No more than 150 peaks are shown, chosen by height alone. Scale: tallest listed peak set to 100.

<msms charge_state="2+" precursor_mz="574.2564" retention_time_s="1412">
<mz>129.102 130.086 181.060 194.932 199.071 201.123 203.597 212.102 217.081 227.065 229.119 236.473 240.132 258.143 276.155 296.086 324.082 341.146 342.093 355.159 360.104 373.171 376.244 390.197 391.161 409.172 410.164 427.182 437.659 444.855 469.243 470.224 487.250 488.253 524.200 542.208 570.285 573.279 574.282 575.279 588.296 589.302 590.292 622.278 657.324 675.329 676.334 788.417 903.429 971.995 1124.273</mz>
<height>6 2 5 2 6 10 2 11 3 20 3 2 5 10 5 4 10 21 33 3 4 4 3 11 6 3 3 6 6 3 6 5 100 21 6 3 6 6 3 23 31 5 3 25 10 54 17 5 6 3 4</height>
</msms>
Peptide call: EDDLSTPNEK
ID confidence: confident, 99%
Modifications: none
Elemental formula: C46H74N12O22
Calculated monoisotopic mass: 1146.5041 Da
Precursor mass error: -5.1 ppm
Share of listed intensity explained: 73%
Protein: Aspartate--tRNA ligase, cytoplasmic (DARS1, P14868)
Residues: 365-374
Stretches of unproven order: E1-D3, E9-K10
Fragment annotation: 129.102 y1-H2O, 130.086 y1-NH3, 201.123 int. LS, 212.102 int. PN, 217.081 a2, 227.065 b2-H2O, 229.119 int. DL, 258.143 y2-H2O, 276.155 y2, 341.146 int. PNE, 342.093 b3-H2O, 360.104 b3, 373.171 y3-NH3, 390.197 y3, 469.243 y4-H2O, 470.224 y4-NH3, 487.250 y4, 488.253 y4+i, 542.208 b5-H2O, 570.285 y5-H2O, 588.296 y5, 589.302 y5+i, 657.324 y6-H2O, 675.329 y6, 676.334 y6+i, 788.417 y7

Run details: Organism of origin: Homo sapiens. How were the ions fragmented? By HCD.